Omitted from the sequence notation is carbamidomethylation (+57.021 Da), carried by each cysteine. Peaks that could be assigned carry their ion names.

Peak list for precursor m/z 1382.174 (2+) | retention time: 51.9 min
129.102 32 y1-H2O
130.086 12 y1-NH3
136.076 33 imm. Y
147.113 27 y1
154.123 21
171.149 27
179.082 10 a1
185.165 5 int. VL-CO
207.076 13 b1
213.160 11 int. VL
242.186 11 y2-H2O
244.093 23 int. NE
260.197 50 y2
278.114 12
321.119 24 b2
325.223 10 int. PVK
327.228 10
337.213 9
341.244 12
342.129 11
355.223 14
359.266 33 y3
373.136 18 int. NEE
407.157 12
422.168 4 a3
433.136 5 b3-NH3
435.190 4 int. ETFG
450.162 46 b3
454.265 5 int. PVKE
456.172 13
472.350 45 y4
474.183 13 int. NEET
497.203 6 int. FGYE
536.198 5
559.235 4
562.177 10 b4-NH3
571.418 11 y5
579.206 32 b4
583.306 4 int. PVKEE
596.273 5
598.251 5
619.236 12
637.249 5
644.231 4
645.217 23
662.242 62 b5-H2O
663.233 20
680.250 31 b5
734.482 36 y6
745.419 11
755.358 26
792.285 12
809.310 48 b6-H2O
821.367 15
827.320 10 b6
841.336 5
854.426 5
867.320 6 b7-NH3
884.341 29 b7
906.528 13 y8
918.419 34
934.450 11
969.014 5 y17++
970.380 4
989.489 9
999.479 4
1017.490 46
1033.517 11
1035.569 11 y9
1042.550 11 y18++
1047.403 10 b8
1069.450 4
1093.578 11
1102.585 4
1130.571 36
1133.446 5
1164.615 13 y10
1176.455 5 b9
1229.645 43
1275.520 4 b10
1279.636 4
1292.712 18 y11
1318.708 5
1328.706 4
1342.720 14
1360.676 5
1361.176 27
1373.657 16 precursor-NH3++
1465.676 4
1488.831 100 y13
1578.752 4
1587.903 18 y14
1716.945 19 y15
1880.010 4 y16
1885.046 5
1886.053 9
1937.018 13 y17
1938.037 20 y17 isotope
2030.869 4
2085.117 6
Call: (carb)-YNEETFGYEVPVKEEGDYVLVLK [fairly high]
Modifications: carbamylation on the N-terminus | Monoisotopic mass: 2762.3327 Da | Explained intensity: 62% | Cleavages seen: 20 of 22 | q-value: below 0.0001 | Protein: Malectin (Mlec, Q6ZQI3) | Protein's organism: Mus musculus | Measured neutral mass: 2762.333 Da

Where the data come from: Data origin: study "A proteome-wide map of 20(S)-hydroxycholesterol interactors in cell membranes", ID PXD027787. The sample was prepared from Mus musculus. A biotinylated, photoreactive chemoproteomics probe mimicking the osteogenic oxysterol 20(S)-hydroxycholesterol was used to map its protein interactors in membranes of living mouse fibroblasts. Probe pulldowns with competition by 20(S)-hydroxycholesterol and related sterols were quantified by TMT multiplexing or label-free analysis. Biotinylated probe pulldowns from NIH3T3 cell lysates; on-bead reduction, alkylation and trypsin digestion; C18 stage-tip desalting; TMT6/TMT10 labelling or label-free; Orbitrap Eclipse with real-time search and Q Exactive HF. Sample details: strain: NIH3T3; material: cell lysate; extract: biotinylated 20(S)-hydroxycholesterol probe pulldown. For digestion, trypsin was used. Fragmentation was done with HCD.